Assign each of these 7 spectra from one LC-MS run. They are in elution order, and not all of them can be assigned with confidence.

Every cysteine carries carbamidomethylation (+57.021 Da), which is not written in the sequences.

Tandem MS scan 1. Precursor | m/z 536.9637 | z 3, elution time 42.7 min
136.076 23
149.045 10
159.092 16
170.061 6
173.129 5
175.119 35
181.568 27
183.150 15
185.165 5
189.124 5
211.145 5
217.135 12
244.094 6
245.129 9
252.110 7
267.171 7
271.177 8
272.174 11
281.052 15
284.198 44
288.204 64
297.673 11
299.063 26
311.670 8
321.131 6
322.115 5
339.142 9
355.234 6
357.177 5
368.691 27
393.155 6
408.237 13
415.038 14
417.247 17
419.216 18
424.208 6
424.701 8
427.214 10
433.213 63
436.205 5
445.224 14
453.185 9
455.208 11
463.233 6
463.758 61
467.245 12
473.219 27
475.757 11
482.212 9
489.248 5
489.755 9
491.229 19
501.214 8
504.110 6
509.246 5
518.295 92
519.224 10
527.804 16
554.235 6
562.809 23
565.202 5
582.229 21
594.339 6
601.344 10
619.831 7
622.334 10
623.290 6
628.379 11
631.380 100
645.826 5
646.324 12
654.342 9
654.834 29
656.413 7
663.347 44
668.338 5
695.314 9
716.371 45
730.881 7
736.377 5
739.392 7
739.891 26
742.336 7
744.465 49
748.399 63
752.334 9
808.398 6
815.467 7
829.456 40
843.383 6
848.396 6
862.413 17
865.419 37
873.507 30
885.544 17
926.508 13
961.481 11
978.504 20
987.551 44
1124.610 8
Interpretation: LK[Acetyl]SNHNELLTEIR (firm)
Matched intensity: 56% | Measured neutral mass: 1607.869 Da | Residues the ladder does not order: none
Explained peaks: {"175.119": "y1", "288.204": "y2", "417.247": "y3", "518.295": "y4", "631.380": "y5", "744.465": "y6", "873.507": "y7", "987.551": "y8", "1124.610": "y9", "562.809": "y9^2+", "619.831": "y10^2+", "663.347": "y11^2+", "748.399": "y12^2+", "284.198": "b2", "622.334": "b5", "311.670": "b5^2+", "736.377": "b6", "368.691": "b6^2+", "865.419": "b7", "433.213": "b7^2+", "978.504": "b8", "489.755": "b8^2+", "271.177": "y2-NH3", "654.342": "y11-H2O^2+", "654.834": "y11-NH3^2+", "739.392": "y12-H2O^2+", "739.891": "y12-NH3^2+", "267.171": "b2-NH3", "848.396": "b7-NH3", "424.208": "b7-H2O^2+", "424.701": "b7-NH3^2+", "961.481": "b8-NH3", "594.339": "a5", "244.094": "int. NE", "252.110": "int. NH", "321.131": "int. SNH-H2O", "339.142": "int. SNH", "357.177": "int. NEL", "453.185": "int. SNHN", "509.246": "int. K[Acetyl]SNH"}

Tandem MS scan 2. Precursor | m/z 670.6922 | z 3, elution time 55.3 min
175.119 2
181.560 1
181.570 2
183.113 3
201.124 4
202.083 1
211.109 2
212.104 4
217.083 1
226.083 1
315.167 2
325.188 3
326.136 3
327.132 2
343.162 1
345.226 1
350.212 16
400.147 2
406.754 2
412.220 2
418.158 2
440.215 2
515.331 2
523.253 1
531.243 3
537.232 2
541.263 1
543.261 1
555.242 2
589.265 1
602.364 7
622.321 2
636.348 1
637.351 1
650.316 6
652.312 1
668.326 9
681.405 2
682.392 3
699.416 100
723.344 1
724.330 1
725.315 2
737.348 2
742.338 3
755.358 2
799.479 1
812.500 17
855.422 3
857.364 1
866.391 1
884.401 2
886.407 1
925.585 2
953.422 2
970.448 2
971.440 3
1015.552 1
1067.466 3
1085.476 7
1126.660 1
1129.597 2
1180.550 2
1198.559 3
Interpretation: EVDPNISESNILPSK[Acetyl]K[Acetyl]R (good)
Matched intensity: 85% | Measured neutral mass: 2009.055 Da | Residues the ladder does not order: E1-N5
Explained peaks: {"175.119": "y1", "345.226": "y2", "515.331": "y3", "602.364": "y4", "699.416": "y5", "350.212": "y5^2+", "812.500": "y6", "406.754": "y6^2+", "925.585": "y7", "1126.660": "y9", "555.242": "b5", "668.326": "b6", "755.358": "b7", "884.401": "b8", "971.440": "b9", "1085.476": "b10", "1198.559": "b11", "681.405": "y5-H2O", "682.392": "y5-NH3", "211.109": "b2-H2O", "326.136": "b3-H2O", "537.232": "b5-H2O", "650.316": "b6-H2O", "737.348": "b7-H2O", "866.391": "b8-H2O", "953.422": "b9-H2O", "1067.466": "b10-H2O", "1180.550": "b11-H2O", "201.124": "a2", "202.083": "int. SN", "212.104": "int. PN", "217.083": "int. SE", "315.167": "int. NIS", "325.188": "int. PNI", "327.132": "int. DPN", "412.220": "int. PNIS", "418.158": "int. SESN", "440.215": "int. DPNI", "541.263": "int. PNISE"}

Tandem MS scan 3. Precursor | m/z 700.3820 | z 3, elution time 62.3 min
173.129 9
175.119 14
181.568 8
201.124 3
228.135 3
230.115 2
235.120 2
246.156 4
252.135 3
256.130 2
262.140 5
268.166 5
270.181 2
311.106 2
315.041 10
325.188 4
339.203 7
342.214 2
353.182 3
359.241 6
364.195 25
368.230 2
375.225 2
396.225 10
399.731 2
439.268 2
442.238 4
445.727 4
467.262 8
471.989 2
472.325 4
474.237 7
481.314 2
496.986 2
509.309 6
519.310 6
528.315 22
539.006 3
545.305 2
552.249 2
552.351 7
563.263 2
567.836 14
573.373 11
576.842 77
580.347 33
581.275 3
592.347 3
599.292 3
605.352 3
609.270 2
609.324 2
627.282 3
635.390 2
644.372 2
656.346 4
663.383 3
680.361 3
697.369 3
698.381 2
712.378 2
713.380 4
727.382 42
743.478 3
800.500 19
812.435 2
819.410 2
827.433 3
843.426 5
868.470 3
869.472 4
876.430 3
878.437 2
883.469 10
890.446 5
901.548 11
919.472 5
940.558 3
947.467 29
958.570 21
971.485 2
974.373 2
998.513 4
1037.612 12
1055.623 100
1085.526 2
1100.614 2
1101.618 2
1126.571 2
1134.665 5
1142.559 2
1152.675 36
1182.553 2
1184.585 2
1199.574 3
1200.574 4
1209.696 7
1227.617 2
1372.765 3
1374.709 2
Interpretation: [Acetyl]-APKGALM[Oxidation]YGPPGTGK[Acetyl]TLLAR (tentative); APK[Acetyl]GALM[Oxidation]YGPPGTGK[Acetyl]TLLAR (speculative)
These differ only in where the modification sits.
Measured neutral mass: 2098.124 Da
Explained peaks for the first candidate: {"175.119": "y1", "246.156": "y2", "359.241": "y3", "472.325": "y4", "573.373": "y5", "743.478": "y6", "800.500": "y7", "901.548": "y8", "958.570": "y9", "1055.623": "y10", "528.315": "y10^2+", "1152.675": "y11", "576.842": "y11^2+", "1209.696": "y12", "605.352": "y12^2+", "1372.765": "y13", "339.203": "b3", "396.225": "b4", "467.262": "b5", "580.347": "b6", "727.382": "b7", "364.195": "b7^2+", "890.446": "b8", "445.727": "b8^2+", "947.467": "b9", "474.237": "b9^2+", "342.214": "y3-NH3", "940.558": "y9-H2O", "1037.612": "y10-H2O", "519.310": "y10-H2O^2+", "1134.665": "y11-H2O", "567.836": "y11-H2O^2+", "663.383": "b7-CH4SO", "883.469": "b9-CH4SO", "368.230": "a4", "439.268": "a5", "552.351": "a6", "919.472": "a9", "228.135": "int. GK[Acetyl]", "252.135": "int. GPP", "256.130": "int. PGT", "311.106": "int. M[Oxidation]Y", "353.182": "int. PPGT"}

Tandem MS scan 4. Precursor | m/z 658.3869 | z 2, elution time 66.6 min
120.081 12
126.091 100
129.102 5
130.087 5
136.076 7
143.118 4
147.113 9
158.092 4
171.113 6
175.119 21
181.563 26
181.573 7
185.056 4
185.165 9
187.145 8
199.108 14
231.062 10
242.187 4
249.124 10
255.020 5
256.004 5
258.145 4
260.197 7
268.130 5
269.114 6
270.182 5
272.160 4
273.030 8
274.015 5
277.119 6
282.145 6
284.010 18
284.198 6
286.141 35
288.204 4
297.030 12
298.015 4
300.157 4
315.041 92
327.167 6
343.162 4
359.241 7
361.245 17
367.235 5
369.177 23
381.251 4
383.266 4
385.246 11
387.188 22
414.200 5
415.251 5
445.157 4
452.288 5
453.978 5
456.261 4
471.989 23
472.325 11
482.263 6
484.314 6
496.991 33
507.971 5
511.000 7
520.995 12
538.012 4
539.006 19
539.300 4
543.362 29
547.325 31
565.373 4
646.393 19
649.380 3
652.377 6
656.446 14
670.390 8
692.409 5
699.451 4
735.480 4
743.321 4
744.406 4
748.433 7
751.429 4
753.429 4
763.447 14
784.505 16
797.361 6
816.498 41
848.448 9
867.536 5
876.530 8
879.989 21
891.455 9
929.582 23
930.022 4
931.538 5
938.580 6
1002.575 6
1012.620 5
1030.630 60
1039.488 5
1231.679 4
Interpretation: DK[Acetyl]TIK[Acetyl]VWTIK (good)
Matched intensity: 40% | Measured neutral mass: 1314.759 Da | Residues the ladder does not order: D1-K2
Explained peaks: {"147.113": "y1", "260.197": "y2", "361.245": "y3", "547.325": "y4", "646.393": "y5", "816.498": "y6", "929.582": "y7", "1030.630": "y8", "286.141": "b2", "387.188": "b3", "129.102": "y1-H2O", "130.087": "y1-NH3", "242.187": "y2-H2O", "1012.620": "y8-H2O", "268.130": "b2-H2O", "269.114": "b2-NH3", "369.177": "b3-H2O", "482.263": "b4-H2O", "751.429": "b6-H2O", "258.145": "a2", "649.380": "p-H2O^2+", "367.235": "int. K[Acetyl]TI-H2O", "383.266": "int. IK[Acetyl]V", "385.246": "int. K[Acetyl]TI", "456.261": "int. K[Acetyl]VW", "484.314": "int. TIK[Acetyl]V", "126.091": "Imm-K(ac)-NH3", "143.118": "Imm-K(ac)"}

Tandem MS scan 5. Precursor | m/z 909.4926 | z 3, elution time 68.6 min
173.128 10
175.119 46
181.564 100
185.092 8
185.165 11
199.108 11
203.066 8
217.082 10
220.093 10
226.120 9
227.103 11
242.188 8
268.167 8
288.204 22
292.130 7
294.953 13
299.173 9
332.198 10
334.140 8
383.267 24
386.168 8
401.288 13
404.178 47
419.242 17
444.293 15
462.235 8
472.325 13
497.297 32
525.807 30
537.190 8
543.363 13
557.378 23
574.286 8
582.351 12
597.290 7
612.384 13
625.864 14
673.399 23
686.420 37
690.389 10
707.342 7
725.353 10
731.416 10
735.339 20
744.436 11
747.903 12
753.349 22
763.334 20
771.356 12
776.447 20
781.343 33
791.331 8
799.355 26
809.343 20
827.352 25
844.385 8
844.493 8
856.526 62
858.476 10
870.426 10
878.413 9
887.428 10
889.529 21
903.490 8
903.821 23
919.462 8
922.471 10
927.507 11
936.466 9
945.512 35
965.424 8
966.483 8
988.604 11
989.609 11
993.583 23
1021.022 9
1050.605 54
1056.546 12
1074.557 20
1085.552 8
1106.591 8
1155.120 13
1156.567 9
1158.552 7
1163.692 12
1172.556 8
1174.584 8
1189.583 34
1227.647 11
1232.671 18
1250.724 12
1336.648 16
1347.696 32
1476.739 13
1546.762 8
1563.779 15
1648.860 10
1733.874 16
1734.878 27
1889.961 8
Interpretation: VYRPLFIVEDDESLGHK[Acetyl]ELK[Acetyl]VR (good)
Matched intensity: 41% | Measured neutral mass: 2725.456 Da | Residues the ladder does not order: V1-R3, P4-F6, E9-D10, K20-V21
Explained peaks: {"175.119": "y1", "444.293": "y3", "557.378": "y4", "686.420": "y5", "856.526": "y6", "993.583": "y7", "497.297": "y7^2+", "1050.605": "y8", "525.807": "y8^2+", "1163.692": "y9", "582.351": "y9^2+", "1250.724": "y10", "625.864": "y10^2+", "690.389": "y11^2+", "747.903": "y12^2+", "919.462": "y15^2+", "419.242": "b3", "776.447": "b6", "889.529": "b7", "988.604": "b8", "1232.671": "b10", "1347.696": "b11", "1476.739": "b12", "1563.779": "b13", "1733.874": "b15", "1021.022": "b17^2+", "1085.552": "b18^2+", "903.490": "p-H2O^3+", "903.821": "p-NH3^3+", "383.267": "int. LK[Acetyl]V", "989.609": "b8 iso1", "1734.878": "b15 iso1"}

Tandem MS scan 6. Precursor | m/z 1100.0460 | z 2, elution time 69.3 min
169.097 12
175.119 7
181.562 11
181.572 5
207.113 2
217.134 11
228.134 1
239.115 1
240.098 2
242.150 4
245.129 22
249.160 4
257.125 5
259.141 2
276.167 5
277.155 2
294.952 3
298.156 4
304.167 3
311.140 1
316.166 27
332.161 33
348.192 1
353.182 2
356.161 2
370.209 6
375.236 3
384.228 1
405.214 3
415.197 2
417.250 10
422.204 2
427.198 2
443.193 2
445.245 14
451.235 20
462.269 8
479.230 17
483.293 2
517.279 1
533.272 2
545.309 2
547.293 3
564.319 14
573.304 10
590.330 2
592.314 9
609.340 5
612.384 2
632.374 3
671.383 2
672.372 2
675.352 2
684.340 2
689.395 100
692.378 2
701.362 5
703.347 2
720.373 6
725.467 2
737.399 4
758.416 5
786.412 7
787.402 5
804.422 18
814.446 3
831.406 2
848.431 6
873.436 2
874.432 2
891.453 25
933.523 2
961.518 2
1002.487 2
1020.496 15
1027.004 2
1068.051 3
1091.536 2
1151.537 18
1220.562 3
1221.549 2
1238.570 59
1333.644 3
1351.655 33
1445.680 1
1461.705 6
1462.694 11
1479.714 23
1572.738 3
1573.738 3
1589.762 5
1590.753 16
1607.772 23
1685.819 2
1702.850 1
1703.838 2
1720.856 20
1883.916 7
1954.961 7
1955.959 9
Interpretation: FPAYLQQLSMESNGK[Carbamyl]SVTR (good)
Matched intensity: 74% | Measured neutral mass: 2198.077 Da | Residues the ladder does not order: F1-P2, N13-K15
Explained peaks: {"175.119": "y1", "276.167": "y2", "375.236": "y3", "462.269": "y4", "804.422": "y7", "891.453": "y8", "1020.496": "y9", "1151.537": "y10", "1238.570": "y11", "1351.655": "y12", "1479.714": "y13", "1607.772": "y14", "1720.856": "y15", "1883.916": "y16", "1954.961": "y17", "245.129": "b2", "316.166": "b3", "479.230": "b4", "592.314": "b5", "720.373": "b6", "848.431": "b7", "961.518": "b8", "259.141": "y2-NH3", "445.245": "y4-NH3", "672.372": "y6-H2O", "786.412": "y7-H2O", "787.402": "y7-NH3", "874.432": "y8-NH3", "1002.487": "y9-H2O", "1220.562": "y11-H2O", "1221.549": "y11-NH3", "1333.644": "y12-H2O", "1461.705": "y13-H2O", "1462.694": "y13-NH3", "1589.762": "y14-H2O", "1590.753": "y14-NH3", "1702.850": "y15-H2O", "1703.838": "y15-NH3", "298.156": "b3-H2O", "703.347": "b6-NH3", "831.406": "b7-NH3", "217.134": "a2", "451.235": "a4", "564.319": "a5", "692.378": "a6", "933.523": "a8", "1091.536": "p-NH3^2+", "169.097": "int. PA", "242.150": "int. LQ", "249.160": "int. YL-CO", "257.125": "int. QQ", "277.155": "int. YL", "332.161": "int. PAY", "348.192": "int. AYL", "370.209": "int. LQQ", "405.214": "int. YLQ", "483.293": "int. LQQL", "533.272": "int. YLQQ", "573.304": "int. PAYLQ", "701.362": "int. PAYLQQ", "1955.959": "y17 iso1"}

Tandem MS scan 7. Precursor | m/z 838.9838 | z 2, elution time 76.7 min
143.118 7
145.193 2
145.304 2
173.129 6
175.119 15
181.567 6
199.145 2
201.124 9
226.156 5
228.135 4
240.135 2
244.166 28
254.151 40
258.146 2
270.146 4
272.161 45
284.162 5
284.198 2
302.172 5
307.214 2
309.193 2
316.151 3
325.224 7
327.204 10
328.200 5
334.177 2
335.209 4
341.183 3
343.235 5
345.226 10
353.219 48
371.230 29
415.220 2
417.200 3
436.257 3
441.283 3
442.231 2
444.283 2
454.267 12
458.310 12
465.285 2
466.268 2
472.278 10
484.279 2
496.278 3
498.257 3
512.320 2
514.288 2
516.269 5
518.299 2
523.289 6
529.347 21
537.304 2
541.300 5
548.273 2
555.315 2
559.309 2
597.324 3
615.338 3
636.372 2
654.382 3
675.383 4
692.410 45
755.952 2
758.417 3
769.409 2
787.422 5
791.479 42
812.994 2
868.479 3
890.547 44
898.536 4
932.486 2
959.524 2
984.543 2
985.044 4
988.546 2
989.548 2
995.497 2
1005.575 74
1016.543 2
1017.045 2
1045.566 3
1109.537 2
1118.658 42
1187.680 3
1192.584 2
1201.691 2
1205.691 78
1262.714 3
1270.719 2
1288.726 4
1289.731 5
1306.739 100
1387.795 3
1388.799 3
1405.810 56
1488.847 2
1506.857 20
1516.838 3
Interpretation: K[Acetyl]TVTSLDVVYALK[Acetyl]R (good)
Matched intensity: 86% | Measured neutral mass: 1675.953 Da | Residues the ladder does not order: none
Explained peaks: {"175.119": "y1", "345.226": "y2", "458.310": "y3", "529.347": "y4", "692.410": "y5", "791.479": "y6", "890.547": "y7", "1005.575": "y8", "1118.658": "y9", "1205.691": "y10", "1306.739": "y11", "1405.810": "y12", "1506.857": "y13", "272.161": "b2", "371.230": "b3", "472.278": "b4", "559.309": "b5", "787.422": "b7", "328.200": "y2-NH3", "441.283": "y3-NH3", "512.320": "y4-NH3", "675.383": "y5-NH3", "988.546": "y8-NH3", "1187.680": "y10-H2O", "1288.726": "y11-H2O", "1387.795": "y12-H2O", "1488.847": "y13-H2O", "254.151": "b2-H2O", "353.219": "b3-H2O", "454.267": "b4-H2O", "541.300": "b5-H2O", "654.382": "b6-H2O", "769.409": "b7-H2O", "868.479": "b8-H2O", "484.279": "b9-H2O^2+", "143.118": "a1", "244.166": "a2", "343.235": "a3", "444.283": "a4", "173.129": "int. TV-CO", "199.145": "int. VV", "201.124": "int. TV", "284.162": "int. TVT-H2O", "284.198": "int. LK[Acetyl]", "302.172": "int. TVT", "316.151": "int. SLD", "334.177": "int. VYA", "415.220": "int. SLDV", "417.200": "int. TSLD", "518.299": "int. YALK[Acetyl]", "1289.731": "y11-H2O iso1", "1388.799": "y12-H2O iso1"}

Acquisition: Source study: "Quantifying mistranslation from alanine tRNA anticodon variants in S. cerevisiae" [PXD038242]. The sample was sourced from Saccharomyces cerevisiae. Conditions of this sample: material: cells; medium: medium lacking leucine and uracil. The proteins had been digested by trypsin. How were the spectra acquired? On Orbitrap Eclipse, using HCD.